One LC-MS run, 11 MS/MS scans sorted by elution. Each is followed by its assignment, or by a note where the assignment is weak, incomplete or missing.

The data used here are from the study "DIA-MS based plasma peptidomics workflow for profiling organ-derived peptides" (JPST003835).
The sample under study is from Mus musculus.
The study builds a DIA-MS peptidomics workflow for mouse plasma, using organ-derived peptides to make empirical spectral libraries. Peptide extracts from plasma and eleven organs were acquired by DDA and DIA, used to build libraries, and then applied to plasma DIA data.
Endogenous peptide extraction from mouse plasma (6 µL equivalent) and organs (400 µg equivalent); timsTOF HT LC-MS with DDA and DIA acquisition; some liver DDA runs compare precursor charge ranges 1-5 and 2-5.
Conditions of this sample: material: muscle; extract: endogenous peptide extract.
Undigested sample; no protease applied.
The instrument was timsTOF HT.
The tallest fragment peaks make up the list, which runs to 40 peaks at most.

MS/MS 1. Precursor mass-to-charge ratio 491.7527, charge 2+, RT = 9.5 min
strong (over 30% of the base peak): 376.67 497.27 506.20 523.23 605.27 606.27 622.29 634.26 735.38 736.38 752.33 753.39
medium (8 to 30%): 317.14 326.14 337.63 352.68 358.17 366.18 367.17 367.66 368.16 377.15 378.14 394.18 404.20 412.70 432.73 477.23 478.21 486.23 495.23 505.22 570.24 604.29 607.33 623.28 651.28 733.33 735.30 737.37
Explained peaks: 358.17 b(3); 366.18 internal-HEV; 367.66 b(6)-18^2; 368.16 b(6)-17^2; 376.67 b(6)^2; 394.18 internal-QQH; 486.23 b(4); 497.27 y(4); 523.23 internal-QQHE; 605.27 b(5)-18; 606.27 b(5)-17; 607.33 y(5)-18; 623.28 b(5); 735.30 b(6)-17; 735.38 y(6)-18; 752.33 b(6); 753.39 y(6)
Best hit: TQQQHEVL (0.75)
Measured neutral mass: 981.491 Da

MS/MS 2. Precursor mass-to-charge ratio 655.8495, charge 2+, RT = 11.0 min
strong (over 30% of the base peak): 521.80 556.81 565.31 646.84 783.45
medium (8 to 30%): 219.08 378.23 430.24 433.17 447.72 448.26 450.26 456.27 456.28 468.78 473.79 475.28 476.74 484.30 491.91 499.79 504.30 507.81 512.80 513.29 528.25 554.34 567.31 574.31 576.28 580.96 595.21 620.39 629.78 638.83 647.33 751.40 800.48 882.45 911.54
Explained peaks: 219.08 internal-MS; 456.27 b(8)^2; 521.80 b(9)^2; 528.25 y(4); 554.34 b(5); 565.31 b(10)^2; 646.84 precursor-18^2; 647.33 precursor-17^2; 783.45 b(7); 911.54 b(8)
Best hit: QVRAVTQKMSY (0.90)
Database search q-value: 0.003
Measured neutral mass: 1309.684 Da

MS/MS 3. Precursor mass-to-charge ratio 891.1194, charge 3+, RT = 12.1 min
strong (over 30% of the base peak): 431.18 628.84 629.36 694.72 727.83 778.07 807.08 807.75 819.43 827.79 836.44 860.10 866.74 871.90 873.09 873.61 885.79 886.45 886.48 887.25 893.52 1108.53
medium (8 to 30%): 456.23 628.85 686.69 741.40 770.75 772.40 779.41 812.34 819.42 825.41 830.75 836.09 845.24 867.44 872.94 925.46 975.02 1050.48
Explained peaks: 456.23 b(9)-17^2; 628.85 b(12)^2; 819.42 y(22)^3; 1050.48 y(9)-17
Best hit: SQLKSQGAQLKSYGQQKSQQQSSF (0.60)
Measured neutral mass: 2670.336 Da

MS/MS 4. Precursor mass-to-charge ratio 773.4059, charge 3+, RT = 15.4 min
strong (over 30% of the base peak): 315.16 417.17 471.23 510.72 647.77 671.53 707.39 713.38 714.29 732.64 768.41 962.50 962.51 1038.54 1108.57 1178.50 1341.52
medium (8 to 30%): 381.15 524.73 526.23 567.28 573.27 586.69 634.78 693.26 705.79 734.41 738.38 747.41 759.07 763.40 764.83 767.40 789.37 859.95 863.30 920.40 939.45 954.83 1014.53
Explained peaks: none
Best hit: no peptide assigned
Measured neutral mass: 2317.196 Da

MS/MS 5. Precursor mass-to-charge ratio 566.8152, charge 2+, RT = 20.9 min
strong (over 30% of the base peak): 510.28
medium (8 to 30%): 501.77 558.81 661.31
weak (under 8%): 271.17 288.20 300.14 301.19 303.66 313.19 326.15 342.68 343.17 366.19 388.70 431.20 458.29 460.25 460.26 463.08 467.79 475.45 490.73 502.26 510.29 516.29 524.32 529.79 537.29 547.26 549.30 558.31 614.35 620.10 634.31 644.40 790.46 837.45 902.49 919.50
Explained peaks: 271.17 y(2)-17; 288.20 y(2); 326.15 b(3)-17; 343.17 b(3); 460.26 y(8)^2; 529.79 y(9)-17^2; 547.26 b(5); 558.31 precursor-17^2; 661.31 b(6); 790.46 y(7); 902.49 y(8)-17; 919.50 y(8)
Best hit: GREFGNLARI (0.85)
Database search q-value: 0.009
Measured neutral mass: 1131.616 Da

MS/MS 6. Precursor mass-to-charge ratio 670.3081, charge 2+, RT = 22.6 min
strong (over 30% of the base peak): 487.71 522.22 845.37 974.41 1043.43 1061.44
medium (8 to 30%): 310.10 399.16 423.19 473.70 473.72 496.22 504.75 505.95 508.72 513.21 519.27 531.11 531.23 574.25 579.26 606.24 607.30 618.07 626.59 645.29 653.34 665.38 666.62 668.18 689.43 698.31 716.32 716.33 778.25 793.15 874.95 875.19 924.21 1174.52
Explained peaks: 423.19 b(9)^2; 487.71 b(10)^2; 522.22 b(11)-18^2; 531.23 b(11)^2; 574.25 b(6); 579.26 b(12)-17^2; 645.29 b(7); 698.31 b(8)-18; 716.32 b(8); 845.37 b(9); 974.41 b(10); 1043.43 b(11)-18; 1061.44 b(11); 1174.52 b(12)
Best hit: KGGSDEAAEESLF (0.95)
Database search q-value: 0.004
Measured neutral mass: 1338.602 Da

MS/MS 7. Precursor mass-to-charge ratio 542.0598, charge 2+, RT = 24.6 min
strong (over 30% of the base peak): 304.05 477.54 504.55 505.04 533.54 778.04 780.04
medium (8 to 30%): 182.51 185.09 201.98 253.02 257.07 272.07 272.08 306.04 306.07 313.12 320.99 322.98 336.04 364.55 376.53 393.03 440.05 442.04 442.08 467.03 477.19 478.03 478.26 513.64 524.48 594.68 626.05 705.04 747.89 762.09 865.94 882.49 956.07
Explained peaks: none
Best hit: unassigned
Measured neutral mass: 1082.105 Da

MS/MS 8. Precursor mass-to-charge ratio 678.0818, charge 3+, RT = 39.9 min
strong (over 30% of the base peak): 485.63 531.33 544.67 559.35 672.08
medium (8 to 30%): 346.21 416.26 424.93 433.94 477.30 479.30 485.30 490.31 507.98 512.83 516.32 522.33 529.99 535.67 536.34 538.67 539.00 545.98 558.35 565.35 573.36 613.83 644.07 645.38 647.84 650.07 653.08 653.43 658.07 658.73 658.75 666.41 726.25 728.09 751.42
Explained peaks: none
Best hit: no confident match
Measured neutral mass: 2031.224 Da

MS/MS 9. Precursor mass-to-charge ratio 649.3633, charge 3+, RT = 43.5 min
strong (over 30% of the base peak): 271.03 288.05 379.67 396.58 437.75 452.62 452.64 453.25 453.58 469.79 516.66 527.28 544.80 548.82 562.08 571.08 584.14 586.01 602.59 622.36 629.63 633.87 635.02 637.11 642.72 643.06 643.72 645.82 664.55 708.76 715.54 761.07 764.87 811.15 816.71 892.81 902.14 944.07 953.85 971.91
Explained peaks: none
Best hit: no reliable match
Measured neutral mass: 1945.068 Da

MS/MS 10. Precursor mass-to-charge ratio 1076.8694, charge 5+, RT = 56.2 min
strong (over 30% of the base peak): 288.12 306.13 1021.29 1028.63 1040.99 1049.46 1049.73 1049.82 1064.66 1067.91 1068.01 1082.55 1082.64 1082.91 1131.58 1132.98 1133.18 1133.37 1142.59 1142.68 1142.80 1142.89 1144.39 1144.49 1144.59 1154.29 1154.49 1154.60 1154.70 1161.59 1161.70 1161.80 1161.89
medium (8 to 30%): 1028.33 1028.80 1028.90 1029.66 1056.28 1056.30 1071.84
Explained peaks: none
Best hit: no confident match
Measured neutral mass: 5379.311 Da

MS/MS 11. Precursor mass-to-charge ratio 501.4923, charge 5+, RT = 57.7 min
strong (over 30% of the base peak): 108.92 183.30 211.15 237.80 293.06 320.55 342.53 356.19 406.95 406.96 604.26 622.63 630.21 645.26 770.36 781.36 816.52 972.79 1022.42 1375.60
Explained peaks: none
Best hit: none found
Measured neutral mass: 2502.425 Da